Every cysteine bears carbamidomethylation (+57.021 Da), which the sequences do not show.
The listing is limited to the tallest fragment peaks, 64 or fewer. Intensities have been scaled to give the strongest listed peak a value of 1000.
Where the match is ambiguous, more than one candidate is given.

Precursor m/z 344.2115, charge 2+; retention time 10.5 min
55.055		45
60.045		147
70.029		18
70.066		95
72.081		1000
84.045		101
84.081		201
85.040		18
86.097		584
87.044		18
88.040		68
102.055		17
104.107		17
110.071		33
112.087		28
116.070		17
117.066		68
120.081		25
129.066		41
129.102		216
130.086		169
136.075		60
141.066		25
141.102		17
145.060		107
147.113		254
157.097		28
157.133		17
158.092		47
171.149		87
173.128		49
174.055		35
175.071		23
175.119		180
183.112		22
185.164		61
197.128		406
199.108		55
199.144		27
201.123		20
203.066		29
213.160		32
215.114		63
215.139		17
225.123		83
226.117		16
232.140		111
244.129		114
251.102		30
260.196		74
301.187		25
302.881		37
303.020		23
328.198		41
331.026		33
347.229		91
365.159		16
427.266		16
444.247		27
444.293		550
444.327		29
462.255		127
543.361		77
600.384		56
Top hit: SGVVLGR
Confidence in the match: secure
Chemical formula: C29H54N10O9 | Error: +1.3 ppm | Explained intensity: 59% | From protein: Epimerase family protein SDR39U1 (Sdr39u1, Q5M8N4) | Protein positions: 157-163 | Species: Mus musculus | Precursor neutral mass: 686.408 Da
Annotation: 60.045: a1; 72.081: immonium V; 86.097: immonium L/I; 112.087: immonium R-NH3; 117.066: a2; 129.102: internal GV-CO; 145.060: b2; 157.097: internal GV; 158.092: y1-NH3; 171.149: internal VV-CO; 175.119: y1; 185.164: internal VL-CO; 199.144: internal VV; 213.160: internal VL; 215.114: y2-NH3; 226.117: b3-H2O; 232.140: y2; 244.129: b3; 328.198: y3-NH3; 427.266: y4-NH3; 444.293: y4; 543.361: y5; 600.384: y6

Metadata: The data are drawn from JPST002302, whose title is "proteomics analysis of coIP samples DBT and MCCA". The sample was obtained from Mus musculus. Recorded for this sample: genotype: wild type; treatment: IgG control pull-down. The proteins were cleaved with trypsin. Setup: Q Exactive, HCD.